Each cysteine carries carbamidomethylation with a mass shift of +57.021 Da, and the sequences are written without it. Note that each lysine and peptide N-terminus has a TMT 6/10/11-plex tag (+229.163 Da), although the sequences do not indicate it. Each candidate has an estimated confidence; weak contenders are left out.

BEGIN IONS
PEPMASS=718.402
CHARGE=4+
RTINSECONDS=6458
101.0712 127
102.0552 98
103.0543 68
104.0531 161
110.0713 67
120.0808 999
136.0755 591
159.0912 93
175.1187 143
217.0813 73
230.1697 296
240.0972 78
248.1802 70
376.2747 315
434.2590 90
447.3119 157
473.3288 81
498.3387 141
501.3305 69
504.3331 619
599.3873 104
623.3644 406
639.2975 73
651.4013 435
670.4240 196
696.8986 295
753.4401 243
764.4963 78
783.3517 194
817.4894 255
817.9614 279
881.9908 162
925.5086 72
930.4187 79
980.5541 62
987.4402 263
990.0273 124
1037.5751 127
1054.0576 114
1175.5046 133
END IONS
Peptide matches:
  GFPIKEDFLEQSEQLFGAK (confident, 99%)
Mods: only the fixed ones
Chemical formula: C125[13C]12H211N26[15N]3O37
Calculated monoisotopic mass: 2869.5834 Da
Share of listed intensity explained: 62%
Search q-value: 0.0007
Measured neutral mass: 2869.579 Da
Order not shown by the fragments: G1-F2, P3-K5, E6-D7
Interpreted peaks:
| m/z | ion |
|---|---|
| 101.0712 | imm. Q |
| 102.0552 | imm. E |
| 120.0808 | imm. F |
| 217.0813 | int. SE |
| 230.1697 | intact tag |
| 376.2747 | y(1) |
| 434.2590 | b(2) |
| 447.3119 | y(2) |
| 501.3305 | b(5)²⁺ |
| 504.3331 | y(3) |
| 623.3644 | b(7)²⁺ |
| 651.4013 | y(4) |
| 696.8986 | b(8)²⁺ |
| 753.4401 | b(9)²⁺ |
| 817.9614 | b(10)²⁺ |
| 881.9908 | b(11)²⁺ |
| 925.5086 | b(12)²⁺ |
| 990.0273 | b(13)²⁺ |
| 1054.0576 | b(14)²⁺ |

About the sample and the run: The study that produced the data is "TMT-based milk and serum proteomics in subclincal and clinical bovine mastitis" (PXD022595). Source species: Bos taurus. The sample: material: serum. Protein cleavage by trypsin. The experiment used Q Exactive as its mass spectrometer.